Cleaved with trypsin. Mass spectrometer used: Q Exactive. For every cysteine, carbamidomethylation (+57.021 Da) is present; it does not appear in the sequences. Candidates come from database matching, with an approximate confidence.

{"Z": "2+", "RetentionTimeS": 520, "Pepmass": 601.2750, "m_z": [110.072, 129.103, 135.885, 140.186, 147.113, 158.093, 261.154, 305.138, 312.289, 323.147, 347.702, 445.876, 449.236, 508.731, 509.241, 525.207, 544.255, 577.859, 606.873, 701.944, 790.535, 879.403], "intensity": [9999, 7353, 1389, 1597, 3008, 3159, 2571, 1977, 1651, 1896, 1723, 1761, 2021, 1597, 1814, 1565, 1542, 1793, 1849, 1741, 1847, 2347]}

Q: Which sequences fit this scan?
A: NAHSDIDSTNK - confident, 99%

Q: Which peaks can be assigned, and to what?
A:
ion	m/z
imm(H)	110.072
y1-H2O	129.103
a2	158.093
y1	147.113
y2	261.154
y8	879.403
y4	449.236
b3-H2O	305.138
b3	323.147
y9 2+	508.731
b5	525.207
y10 2+	544.255

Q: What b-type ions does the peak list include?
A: b3 and b5.